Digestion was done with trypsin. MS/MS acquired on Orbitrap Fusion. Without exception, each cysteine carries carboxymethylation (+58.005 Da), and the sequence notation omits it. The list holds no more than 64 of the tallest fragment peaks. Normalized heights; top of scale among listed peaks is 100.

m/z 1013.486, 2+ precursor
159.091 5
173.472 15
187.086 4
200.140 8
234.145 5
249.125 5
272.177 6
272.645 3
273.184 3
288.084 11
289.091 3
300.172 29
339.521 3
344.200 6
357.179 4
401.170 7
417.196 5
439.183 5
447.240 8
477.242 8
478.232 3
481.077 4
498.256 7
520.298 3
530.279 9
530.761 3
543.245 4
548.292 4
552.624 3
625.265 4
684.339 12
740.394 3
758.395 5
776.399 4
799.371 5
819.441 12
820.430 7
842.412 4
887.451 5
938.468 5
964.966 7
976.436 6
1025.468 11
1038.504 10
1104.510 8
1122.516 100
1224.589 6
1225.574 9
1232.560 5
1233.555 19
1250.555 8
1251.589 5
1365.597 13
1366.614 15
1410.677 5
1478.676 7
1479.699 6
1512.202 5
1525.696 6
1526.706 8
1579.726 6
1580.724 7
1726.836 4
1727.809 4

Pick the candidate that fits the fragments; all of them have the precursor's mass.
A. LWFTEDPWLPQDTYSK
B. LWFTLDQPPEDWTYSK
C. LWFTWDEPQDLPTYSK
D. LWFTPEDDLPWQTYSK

Answer: B

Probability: 99%
Peak assignments: 159.091 immonium W | 234.145 y2 | 249.125 FT internal | 272.177 a2 | 300.172 b2 | 357.179 LDQ internal | 439.183 PPED internal | 447.240 b3 | 498.256 y4 | 530.279 b4-H2O | 548.292 b4 | 625.265 PPEDW internal | 684.339 y5 | 758.395 b6-H2O | 776.399 b6 | 799.371 y6 | 1025.468 y8 | 1104.510 y9-H2O | 1122.516 y9 | 1232.560 y10-H2O | 1233.555 y10-NH3 | 1250.555 y10 | 1365.597 y11 | 1478.676 y12 | 1579.726 y13 | 1580.724 y13 isotope